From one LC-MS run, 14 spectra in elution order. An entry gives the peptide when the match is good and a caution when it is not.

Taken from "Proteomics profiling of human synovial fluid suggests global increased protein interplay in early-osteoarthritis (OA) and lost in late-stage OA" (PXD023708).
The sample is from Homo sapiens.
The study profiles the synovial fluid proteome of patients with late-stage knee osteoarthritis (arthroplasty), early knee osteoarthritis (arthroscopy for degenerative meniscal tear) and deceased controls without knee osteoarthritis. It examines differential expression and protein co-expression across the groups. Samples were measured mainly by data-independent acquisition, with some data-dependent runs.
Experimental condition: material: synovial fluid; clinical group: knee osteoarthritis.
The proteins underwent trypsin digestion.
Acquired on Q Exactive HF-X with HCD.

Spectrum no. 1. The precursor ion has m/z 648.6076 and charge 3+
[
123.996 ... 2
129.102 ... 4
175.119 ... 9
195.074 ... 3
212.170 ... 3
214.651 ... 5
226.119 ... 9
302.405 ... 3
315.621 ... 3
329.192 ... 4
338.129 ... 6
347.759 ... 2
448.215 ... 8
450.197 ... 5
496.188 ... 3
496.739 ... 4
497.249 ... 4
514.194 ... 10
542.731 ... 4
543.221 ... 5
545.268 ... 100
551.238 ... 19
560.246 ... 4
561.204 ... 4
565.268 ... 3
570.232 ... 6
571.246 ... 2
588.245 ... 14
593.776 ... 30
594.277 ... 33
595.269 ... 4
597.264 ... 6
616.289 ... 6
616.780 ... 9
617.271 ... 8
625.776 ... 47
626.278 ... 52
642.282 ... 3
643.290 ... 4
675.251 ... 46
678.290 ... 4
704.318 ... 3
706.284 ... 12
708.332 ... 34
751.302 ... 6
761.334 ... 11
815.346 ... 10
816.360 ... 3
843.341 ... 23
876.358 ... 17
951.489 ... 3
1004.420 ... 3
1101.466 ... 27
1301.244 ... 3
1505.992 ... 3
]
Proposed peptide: REC[Carbamidomethyl]DNPAPQN[Deamidated]GGASC[Carbamidomethyl]PGR
Reliability: 99%
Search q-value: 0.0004; Protein match: Complement component C8 alpha chain (C8A, P07357)
Peak annotations: y1+ = 175.119, y3+ = 329.192, y7+ = 704.318, y8+ = 761.334, y9+ = 876.358, y10+ = 1004.420, y11+ = 1101.466, y11++ = 551.238, b4+ = 561.204, b5+ = 675.251, b5++ = 338.129, b7+ = 843.341, y11-NH3++ = 542.731, y13-H2O++ = 626.278, a7+ = 815.346

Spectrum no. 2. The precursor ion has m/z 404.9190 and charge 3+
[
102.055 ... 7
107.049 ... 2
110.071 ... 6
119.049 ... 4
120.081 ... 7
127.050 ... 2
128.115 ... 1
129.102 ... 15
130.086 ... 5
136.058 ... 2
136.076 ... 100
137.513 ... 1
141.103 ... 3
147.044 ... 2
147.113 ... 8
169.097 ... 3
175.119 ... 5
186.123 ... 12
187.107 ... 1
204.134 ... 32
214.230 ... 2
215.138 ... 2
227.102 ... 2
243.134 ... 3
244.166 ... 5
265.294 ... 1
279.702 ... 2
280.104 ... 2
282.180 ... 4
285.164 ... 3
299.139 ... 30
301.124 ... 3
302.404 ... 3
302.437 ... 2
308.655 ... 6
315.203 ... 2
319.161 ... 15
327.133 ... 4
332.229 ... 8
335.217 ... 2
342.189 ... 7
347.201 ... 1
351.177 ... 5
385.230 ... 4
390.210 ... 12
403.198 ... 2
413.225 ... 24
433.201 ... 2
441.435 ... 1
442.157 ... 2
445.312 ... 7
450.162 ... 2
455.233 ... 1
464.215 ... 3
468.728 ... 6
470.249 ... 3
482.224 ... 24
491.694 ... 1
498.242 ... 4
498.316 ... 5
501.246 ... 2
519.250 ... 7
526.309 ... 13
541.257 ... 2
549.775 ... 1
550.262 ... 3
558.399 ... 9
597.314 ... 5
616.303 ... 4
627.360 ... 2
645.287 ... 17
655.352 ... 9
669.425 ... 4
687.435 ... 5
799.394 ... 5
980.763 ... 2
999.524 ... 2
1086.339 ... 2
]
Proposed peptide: RQGALELIK[Carbamidomethyl]K
Reliability: 65%
Runners-up: RQGALELIKK[Carbamidomethyl] (confidence 10%)
The doubt is over which residue is modified.
Peak annotations, taking the likeliest candidate: y1+ = 147.113, y2+ = 332.229, y3+ = 445.312, y4+ = 558.399, y4++ = 279.702, y5+ = 687.435, b2+ = 285.164, b3+ = 342.189, b4+ = 413.225, b5+ = 526.309, b6+ = 655.352, y1-H2O+ = 129.102, y1-NH3+ = 130.086, y2-NH3+ = 315.203, y5-H2O+ = 669.425, y5-H2O++ = 335.217, a4+ = 385.230, a5+ = 498.316, a6+ = 627.360, immonium E = 102.055

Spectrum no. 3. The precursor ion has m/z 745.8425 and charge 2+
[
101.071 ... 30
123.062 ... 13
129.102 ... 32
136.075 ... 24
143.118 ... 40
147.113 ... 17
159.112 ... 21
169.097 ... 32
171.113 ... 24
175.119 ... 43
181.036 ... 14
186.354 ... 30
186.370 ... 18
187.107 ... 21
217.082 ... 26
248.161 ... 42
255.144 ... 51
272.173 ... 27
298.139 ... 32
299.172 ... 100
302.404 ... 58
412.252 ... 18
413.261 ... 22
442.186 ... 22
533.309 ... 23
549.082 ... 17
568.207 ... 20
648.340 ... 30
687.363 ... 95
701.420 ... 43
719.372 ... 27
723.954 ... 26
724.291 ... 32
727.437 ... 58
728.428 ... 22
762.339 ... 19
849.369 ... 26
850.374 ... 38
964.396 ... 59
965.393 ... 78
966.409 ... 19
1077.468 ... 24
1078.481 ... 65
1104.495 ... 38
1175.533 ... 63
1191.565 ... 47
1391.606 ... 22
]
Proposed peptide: VSEAD[Dehydrated]SSNADWVTK
Reliability: 40%
Runners-up: VSEADSS[Dehydrated]NADWVTK (confidence 25%); VSEADS[Dehydrated]SNADWVTK (confidence 25%)
The doubt is over which residue is modified.
Protein match: Complement factor B (CFB, P00751)
Peak annotations, taking the likeliest candidate: y1+ = 147.113, y2+ = 248.161, y4+ = 533.309, y5+ = 648.340, y6+ = 719.372, y10+ = 1104.495, y11+ = 1175.533, y13+ = 1391.606, b2+ = 187.107, y1-H2O+ = 129.102, b2-H2O+ = 169.097, b3-H2O+ = 298.139, a2+ = 159.112

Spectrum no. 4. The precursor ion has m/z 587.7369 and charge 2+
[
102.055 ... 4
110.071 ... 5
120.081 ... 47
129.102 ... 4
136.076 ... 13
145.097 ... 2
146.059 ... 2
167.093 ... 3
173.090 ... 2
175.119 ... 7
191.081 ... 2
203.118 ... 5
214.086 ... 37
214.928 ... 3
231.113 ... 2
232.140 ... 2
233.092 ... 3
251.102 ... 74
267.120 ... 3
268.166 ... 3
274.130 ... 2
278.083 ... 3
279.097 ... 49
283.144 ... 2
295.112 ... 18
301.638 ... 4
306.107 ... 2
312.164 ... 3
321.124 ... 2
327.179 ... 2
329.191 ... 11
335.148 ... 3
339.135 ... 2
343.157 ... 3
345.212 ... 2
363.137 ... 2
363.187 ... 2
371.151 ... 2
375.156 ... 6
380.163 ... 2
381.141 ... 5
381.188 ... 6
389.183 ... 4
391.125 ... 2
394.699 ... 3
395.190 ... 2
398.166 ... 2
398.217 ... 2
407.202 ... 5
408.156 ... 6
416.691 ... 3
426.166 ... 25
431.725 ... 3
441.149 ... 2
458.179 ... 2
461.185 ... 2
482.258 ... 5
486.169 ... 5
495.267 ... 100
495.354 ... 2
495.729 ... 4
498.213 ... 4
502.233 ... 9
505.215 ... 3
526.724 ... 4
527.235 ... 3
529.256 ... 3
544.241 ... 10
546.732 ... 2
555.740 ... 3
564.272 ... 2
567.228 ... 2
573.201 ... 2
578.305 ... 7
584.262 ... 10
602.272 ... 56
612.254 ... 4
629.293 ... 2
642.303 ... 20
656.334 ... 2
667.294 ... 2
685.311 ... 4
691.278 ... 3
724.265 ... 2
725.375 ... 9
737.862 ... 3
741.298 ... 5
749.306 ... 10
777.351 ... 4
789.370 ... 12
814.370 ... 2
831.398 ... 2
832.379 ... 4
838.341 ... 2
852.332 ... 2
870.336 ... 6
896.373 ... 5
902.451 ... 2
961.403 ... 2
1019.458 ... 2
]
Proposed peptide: DYFM[Oxidation]PC[Carbamidomethyl]P[Oxidation]GR
Reliability: 50%
Runners-up: DYFM[Oxidation]P[Oxidation]C[Carbamidomethyl]PGR (confidence 20%)
The doubt is over which residue is modified.
Peak annotations, taking the likeliest candidate: y1+ = 175.119, y2+ = 232.140, y4+ = 505.215, y5+ = 602.272, y5++ = 301.638, y6+ = 749.306, y6++ = 375.156, y7+ = 896.373, b2+ = 279.097, b3+ = 426.166, b4+ = 573.201, y3-H2O+ = 327.179, y6-CH4SO+ = 685.311, y6-CH4SO++ = 343.157, y7-CH4SO+ = 832.379, b3-H2O+ = 408.156, a2+ = 251.102, precursor-CH4SO++ = 555.740, internal FM[Oxidation] = 295.112, immonium F = 120.081, immonium Y = 136.076

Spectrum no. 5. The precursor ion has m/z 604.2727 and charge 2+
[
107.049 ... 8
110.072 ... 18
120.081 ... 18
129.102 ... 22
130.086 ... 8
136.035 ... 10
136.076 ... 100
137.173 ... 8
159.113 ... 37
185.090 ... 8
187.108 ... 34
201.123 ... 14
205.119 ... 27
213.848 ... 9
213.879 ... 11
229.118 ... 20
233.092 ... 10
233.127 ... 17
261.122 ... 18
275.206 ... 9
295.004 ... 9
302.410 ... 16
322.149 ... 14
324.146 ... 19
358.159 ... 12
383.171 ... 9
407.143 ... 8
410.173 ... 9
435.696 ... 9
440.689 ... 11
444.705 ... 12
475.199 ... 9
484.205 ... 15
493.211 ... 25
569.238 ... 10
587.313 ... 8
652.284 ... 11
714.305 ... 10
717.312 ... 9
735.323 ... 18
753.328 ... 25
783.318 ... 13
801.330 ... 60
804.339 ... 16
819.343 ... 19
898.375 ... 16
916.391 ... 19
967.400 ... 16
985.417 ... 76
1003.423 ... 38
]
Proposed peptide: SPHWGSTYSVS
Reliability: 99%
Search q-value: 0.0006; Protein match: Prostaglandin-H2 D-isomerase (PTGDS, P41222); Termini: one end was not made by the enzyme
Peak annotations: y2+ = 205.119, b2+ = 185.090, b3+ = 322.149, b6+ = 652.284, b7+ = 753.328, b8+ = 916.391, b9+ = 1003.423, y2-H2O+ = 187.108, b7-H2O+ = 735.323, b8-H2O+ = 898.375, b9-H2O+ = 985.417, b9-H2O++ = 493.211, internal HW = 324.146, immonium H = 110.072, immonium Y = 136.076

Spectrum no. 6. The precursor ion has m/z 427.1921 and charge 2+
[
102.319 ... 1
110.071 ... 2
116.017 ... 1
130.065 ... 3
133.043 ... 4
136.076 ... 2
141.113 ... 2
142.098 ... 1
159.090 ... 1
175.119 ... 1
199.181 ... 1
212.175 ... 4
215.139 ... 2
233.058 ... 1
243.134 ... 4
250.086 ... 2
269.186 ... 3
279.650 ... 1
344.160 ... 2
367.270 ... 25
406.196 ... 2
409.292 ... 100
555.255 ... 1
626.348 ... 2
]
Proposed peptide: none found

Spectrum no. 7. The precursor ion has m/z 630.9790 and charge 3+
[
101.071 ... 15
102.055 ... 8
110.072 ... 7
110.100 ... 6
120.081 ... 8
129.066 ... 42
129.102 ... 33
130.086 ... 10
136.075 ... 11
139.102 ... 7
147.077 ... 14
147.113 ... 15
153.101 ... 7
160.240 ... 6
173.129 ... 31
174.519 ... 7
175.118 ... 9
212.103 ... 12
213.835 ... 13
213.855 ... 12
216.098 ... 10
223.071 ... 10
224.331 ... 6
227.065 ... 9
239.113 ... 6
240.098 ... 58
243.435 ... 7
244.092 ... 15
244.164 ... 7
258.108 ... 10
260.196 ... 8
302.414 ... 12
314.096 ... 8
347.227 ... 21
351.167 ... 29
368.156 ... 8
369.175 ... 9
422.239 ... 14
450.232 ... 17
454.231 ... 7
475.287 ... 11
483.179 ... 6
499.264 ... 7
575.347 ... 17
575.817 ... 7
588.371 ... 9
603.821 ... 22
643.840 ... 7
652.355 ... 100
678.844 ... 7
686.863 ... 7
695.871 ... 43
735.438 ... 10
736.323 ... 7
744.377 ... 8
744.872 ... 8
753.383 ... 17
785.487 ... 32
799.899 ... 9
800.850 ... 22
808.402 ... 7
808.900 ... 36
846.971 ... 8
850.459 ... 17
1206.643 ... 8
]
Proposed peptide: EQQDSPGNK[Carbamidomethyl]DFLQSLK
Reliability: 70%
Peak annotations: y1+ = 147.113, y2+ = 260.196, y3+ = 347.227, y4+ = 475.287, y5+ = 588.371, y6+ = 735.438, y7+ = 850.459, y10+ = 1206.643, y10++ = 603.821, y11++ = 652.355, y12++ = 695.871, y13++ = 753.383, b2+ = 258.108, y1-H2O+ = 129.102, y1-NH3+ = 130.086, y11-NH3++ = 643.840, y12-H2O++ = 686.863, y13-H2O++ = 744.377, y13-NH3++ = 744.872, y14-H2O++ = 808.402, y14-NH3++ = 808.900, b2-H2O+ = 240.098, b3-H2O+ = 368.156, b4-H2O+ = 483.179, a1+ = 102.055, internal QS = 216.098, internal QD = 244.092, immonium Q = 101.071, immonium F = 120.081

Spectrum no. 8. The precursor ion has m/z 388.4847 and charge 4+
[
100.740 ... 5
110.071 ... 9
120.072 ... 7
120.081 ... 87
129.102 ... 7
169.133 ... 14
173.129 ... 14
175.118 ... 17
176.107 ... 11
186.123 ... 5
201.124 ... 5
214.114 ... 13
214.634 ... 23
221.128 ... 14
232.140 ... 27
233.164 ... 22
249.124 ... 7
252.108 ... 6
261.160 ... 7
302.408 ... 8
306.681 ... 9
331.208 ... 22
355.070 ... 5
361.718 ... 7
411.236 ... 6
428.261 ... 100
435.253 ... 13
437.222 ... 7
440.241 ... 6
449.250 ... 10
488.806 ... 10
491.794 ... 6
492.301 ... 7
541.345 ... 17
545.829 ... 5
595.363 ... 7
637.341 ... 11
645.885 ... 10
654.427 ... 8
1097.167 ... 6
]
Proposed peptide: IFTVNHK[Carbamidomethyl]LLPVGR
Reliability: 45%
Runners-up: IFTVNH[Carbamidomethyl]KLLPVGR (confidence 30%)
The doubt is over which residue is modified.
Peak annotations, taking the likeliest candidate: y1+ = 175.118, y2+ = 232.140, y3+ = 331.208, y4+ = 428.261, y4++ = 214.634, y5+ = 541.345, y6+ = 654.427, y8++ = 488.806, y9++ = 545.829, y10++ = 595.363, y11++ = 645.885, b2+ = 261.160, b7++ = 449.250, y4-NH3+ = 411.236, b7-H2O++ = 440.241, a2+ = 233.164, internal TV-CO = 173.129, internal TV = 201.124, internal FT-CO = 221.128, internal FT = 249.124, internal NH = 252.108, internal NHK[Carbamidomethyl] = 437.222, immonium H = 110.071, immonium F = 120.081

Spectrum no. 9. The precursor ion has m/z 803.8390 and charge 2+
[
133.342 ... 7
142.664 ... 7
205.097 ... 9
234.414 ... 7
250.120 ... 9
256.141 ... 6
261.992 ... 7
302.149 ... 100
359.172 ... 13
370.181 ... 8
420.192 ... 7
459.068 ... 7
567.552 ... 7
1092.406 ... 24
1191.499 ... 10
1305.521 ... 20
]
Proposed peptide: NYC[Carbamidomethyl]RNPDGDVGGPW
Reliability: 90%
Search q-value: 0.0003; Protein match: Plasminogen (PLG, P00747); Termini: one end was not made by the enzyme
Peak annotations: y1+ = 205.097, y2+ = 302.149, y3+ = 359.172, b9+ = 1092.406, b10+ = 1191.499, b12+ = 1305.521, a2+ = 250.120

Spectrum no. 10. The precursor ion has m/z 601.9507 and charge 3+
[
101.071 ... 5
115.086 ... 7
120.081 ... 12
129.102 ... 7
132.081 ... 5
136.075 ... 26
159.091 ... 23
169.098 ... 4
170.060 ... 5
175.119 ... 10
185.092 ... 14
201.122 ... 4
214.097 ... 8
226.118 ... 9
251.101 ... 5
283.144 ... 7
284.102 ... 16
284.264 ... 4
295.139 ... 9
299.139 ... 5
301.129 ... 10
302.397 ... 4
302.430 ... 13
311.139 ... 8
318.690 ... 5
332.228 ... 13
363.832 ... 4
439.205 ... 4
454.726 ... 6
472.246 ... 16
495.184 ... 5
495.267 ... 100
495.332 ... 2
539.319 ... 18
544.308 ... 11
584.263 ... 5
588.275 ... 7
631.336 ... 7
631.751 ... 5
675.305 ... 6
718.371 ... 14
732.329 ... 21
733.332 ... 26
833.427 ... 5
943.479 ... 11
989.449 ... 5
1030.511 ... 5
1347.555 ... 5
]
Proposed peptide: WNFYYSPQSSPDK[Carbamidomethyl]K
Reliability: 75%
Peak annotations: y2+ = 332.228, y4+ = 544.308, y5+ = 631.336, y6+ = 718.371, y8+ = 943.479, y8++ = 472.246, y9+ = 1030.511, b2+ = 301.129, y1-H2O+ = 129.102, b2-NH3+ = 284.102, immonium Q = 101.071, immonium F = 120.081, immonium Y = 136.075, immonium W = 159.091

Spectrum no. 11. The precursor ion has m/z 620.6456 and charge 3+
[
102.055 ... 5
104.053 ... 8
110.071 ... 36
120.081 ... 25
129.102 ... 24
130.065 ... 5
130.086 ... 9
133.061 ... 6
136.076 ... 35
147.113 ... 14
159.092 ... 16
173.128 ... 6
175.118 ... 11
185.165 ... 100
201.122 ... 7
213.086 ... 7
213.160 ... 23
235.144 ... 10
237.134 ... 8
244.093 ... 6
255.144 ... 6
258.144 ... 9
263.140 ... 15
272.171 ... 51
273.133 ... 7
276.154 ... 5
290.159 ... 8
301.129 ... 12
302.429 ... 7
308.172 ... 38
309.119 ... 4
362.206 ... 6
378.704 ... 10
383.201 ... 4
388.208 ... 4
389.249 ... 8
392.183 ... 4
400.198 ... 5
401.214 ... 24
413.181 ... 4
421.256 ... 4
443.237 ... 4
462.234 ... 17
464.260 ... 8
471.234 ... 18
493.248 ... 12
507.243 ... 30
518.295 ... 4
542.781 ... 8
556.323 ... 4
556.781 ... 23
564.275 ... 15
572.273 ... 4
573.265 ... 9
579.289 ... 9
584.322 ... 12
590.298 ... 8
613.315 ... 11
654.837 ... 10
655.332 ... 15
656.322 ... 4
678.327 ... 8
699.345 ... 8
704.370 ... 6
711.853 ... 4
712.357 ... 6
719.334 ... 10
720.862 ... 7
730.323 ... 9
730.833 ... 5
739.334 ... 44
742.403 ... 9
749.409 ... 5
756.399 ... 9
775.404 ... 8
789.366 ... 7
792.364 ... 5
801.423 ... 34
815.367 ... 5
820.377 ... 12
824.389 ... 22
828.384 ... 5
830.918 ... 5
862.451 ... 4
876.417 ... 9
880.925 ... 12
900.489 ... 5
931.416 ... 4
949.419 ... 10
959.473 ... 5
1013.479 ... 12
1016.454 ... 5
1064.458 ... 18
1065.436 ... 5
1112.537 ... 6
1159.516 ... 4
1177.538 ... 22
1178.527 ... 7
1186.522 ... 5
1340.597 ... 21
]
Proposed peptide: VIAVHYLDETEQWEK
Reliability: 99%
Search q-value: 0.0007; Protein match: Complement C3 (C3, P01024); Termini: one end was not made by the enzyme
Peak annotations: y1+ = 147.113, y2+ = 276.154, y3+ = 462.234, y4+ = 590.298, y5+ = 719.334, y6+ = 820.377, y7+ = 949.419, y8+ = 1064.458, y9+ = 1177.538, y10+ = 1340.597, y11++ = 739.334, y13++ = 824.389, y14++ = 880.925, b2+ = 213.160, y1-H2O+ = 129.102, y1-NH3+ = 130.086, y2-H2O+ = 258.144, y4-H2O+ = 572.273, y4-NH3+ = 573.265, y7-H2O+ = 931.416, y9-H2O+ = 1159.516, y11-H2O++ = 730.323, y13-H2O++ = 815.367, a2+ = 185.165, internal AVH = 308.172, internal YLD = 392.183, internal VHY = 400.198, internal IAVH = 421.256, internal AVHY = 471.234, immonium E = 102.055, immonium H = 110.071, immonium Y = 136.076, immonium W = 159.092

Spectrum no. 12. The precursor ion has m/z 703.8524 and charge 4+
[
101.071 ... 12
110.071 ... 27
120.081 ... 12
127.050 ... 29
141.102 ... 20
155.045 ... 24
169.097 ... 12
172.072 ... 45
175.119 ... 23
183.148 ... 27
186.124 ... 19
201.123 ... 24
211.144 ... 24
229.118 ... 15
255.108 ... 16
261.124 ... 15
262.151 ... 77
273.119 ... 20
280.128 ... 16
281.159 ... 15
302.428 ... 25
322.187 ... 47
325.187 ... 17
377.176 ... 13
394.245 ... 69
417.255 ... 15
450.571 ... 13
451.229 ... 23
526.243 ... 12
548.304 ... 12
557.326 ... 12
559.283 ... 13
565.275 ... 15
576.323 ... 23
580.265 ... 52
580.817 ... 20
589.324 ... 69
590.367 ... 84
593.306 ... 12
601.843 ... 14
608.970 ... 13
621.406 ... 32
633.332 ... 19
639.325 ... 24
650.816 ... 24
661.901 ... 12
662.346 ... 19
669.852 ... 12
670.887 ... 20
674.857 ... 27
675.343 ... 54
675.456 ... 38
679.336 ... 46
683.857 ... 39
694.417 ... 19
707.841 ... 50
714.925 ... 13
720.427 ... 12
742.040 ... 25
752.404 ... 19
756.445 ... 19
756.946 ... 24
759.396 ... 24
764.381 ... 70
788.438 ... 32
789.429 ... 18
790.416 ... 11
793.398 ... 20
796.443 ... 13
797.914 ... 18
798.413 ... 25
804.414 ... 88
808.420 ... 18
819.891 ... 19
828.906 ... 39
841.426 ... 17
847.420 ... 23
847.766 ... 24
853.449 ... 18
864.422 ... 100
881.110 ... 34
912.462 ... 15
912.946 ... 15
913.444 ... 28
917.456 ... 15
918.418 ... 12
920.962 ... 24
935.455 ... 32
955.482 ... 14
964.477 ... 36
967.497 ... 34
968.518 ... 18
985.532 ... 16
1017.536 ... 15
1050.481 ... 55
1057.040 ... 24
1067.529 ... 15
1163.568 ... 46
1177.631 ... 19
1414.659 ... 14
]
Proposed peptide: GNTEGLQK[Carbamidomethyl]SLAELGGHLDQQVEEFR
Reliability: 85%
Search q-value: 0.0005; Protein match: Apolipoprotein A-IV (APOA4, P06727)
Peak annotations: y1+ = 175.119, y2+ = 322.187, y3+ = 451.229, y4+ = 580.265, y5+ = 679.336, y7+ = 935.455, y8+ = 1050.481, y9+ = 1163.568, y10++ = 650.816, y12+ = 1414.659, y12++ = 707.841, y13++ = 764.381, y14++ = 828.906, y15++ = 864.422, y16++ = 920.962, y17++ = 964.477, y18++ = 1057.040, y21+++ = 804.414, y22+++ = 847.420, y23+++ = 881.110, b2+ = 172.072, b3+ = 273.119, b20++ = 1067.529, y7-H2O+ = 917.456, y14-H2O++ = 819.891, y17-H2O++ = 955.482, b2-NH3+ = 155.045, b3-H2O+ = 255.108, internal SL = 201.123, internal LD = 229.118, immonium Q = 101.071, immonium H = 110.071, immonium F = 120.081

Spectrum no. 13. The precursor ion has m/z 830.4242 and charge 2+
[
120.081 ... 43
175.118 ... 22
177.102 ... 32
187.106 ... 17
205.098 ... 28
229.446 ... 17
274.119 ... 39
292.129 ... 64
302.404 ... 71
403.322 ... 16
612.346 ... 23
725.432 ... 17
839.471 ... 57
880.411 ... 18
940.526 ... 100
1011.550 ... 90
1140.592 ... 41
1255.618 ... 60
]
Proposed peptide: GFSLDEATNLN[Ammonia-loss]GGLLR
Reliability: 70%
Peak annotations: y1+ = 175.118, y6+ = 612.346, y7+ = 725.432, y8+ = 839.471, y9+ = 940.526, y10+ = 1011.550, y11+ = 1140.592, y12+ = 1255.618, b2+ = 205.098, b3+ = 292.129, b3-H2O+ = 274.119, a2+ = 177.102, immonium F = 120.081

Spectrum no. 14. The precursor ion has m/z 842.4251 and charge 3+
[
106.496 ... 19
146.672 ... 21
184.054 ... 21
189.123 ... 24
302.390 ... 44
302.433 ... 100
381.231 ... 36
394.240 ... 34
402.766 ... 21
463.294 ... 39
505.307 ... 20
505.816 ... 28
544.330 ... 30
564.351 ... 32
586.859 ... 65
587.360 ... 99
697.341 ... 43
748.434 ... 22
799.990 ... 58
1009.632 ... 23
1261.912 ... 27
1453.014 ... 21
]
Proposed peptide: HLIVTPSGC[Carbamidomethyl]GEQNMIGMTPTVIAV
Reliability: 60%
Peak annotations: y2+ = 189.123, b4+ = 463.294, b5+ = 564.351, b7+ = 748.434, b13++ = 697.341